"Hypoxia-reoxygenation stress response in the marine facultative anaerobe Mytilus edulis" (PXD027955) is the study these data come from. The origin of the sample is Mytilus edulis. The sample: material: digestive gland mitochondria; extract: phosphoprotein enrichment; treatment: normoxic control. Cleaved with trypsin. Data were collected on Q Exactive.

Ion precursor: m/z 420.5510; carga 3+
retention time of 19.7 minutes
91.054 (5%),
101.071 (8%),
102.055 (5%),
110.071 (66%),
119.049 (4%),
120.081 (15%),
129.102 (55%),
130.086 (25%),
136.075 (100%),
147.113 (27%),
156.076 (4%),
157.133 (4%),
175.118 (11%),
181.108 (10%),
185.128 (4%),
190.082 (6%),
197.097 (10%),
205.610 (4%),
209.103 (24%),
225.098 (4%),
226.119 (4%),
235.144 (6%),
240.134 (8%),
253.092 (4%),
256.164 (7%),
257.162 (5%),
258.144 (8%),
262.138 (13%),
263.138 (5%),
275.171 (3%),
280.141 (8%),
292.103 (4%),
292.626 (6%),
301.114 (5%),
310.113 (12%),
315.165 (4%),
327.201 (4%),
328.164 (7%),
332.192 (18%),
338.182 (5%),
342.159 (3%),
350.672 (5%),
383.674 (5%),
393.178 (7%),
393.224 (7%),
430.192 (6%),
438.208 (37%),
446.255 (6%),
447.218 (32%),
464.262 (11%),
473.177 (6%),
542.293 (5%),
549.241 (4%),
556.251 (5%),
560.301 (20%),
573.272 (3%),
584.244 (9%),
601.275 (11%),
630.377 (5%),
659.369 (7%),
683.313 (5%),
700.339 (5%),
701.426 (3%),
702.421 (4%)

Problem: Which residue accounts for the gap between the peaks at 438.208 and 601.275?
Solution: The gap equals 163.067 and corresponds to tyrosine (Y), which has a residue mass of 163.063.

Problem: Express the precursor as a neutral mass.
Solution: From (m/z − 1.00728) × 3 we get 1258.631 Da.

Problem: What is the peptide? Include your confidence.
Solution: KGDHYVLN[Deamidated]GQK - secure

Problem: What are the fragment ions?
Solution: y1 +K 147.113 | y2 +Q 275.171 | y3 +G 332.192 | y4 +N[Deamidated] 447.218 | y5 +L 560.301 | y6 +V 659.369 | b4 438.208 | b5 +Y 601.275 | b6 +V 700.339 | b6 2+ 350.672 | y1-H2O 129.102 | y1-NH3 130.086 | y2-H2O 257.162 | y2-NH3 258.144 | y3-NH3 315.165 | y4-NH3 430.192 | b5-NH3 584.244 | b5-NH3 2+ 292.626 | b6-NH3 683.313 | b6-NH3 2+ 342.159 | a5 573.272 | internal DH-CO 225.098 | internal YV-CO 235.144 | internal DH 253.092 | internal YV 263.138 | internal N[Deamidated]GQ 301.114 | internal GDH 310.113 | internal GDHY 473.177 | Imm-Q 101.071 | Imm-H 110.071 | Imm-Y 136.075